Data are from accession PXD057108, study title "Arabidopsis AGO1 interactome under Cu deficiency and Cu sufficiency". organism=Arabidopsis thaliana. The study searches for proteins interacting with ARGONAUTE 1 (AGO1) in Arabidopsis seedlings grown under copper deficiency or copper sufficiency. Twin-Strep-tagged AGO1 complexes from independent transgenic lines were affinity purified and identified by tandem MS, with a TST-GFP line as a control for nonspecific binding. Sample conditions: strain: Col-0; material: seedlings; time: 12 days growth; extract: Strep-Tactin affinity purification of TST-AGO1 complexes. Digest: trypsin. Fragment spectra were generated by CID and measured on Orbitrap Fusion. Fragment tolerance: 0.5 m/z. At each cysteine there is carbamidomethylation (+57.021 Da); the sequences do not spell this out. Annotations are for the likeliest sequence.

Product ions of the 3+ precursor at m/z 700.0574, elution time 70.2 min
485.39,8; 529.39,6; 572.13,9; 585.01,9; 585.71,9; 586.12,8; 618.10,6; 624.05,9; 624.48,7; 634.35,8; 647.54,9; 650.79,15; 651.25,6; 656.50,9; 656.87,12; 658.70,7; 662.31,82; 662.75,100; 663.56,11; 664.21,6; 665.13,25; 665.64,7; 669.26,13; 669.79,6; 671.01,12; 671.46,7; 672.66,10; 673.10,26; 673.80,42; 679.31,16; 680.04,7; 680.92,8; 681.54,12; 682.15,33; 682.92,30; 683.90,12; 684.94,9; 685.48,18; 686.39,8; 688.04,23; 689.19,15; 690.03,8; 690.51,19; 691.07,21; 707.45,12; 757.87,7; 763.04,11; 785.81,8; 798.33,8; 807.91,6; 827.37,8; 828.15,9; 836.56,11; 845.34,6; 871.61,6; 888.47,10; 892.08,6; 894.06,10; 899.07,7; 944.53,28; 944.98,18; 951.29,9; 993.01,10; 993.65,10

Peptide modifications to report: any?
Negative.

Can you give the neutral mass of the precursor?
2097.150 Da, from (m/z − 1.00728) × 3.

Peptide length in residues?
Number of residues: 19.

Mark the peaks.
y5 = 485.39, y7 = 685.48, y14^2 = 763.04, y15^2 = 836.56, y16^2 = 894.06, y17^2 = 944.53, y18^2 = 993.01, y18^3 = 662.75, b9^2 = 529.39, b11^2 = 650.79, b12^2 = 707.45, y7 isotope = 686.39

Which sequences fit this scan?
IPTDFVRLDQDILSPLAGK - secure, 99%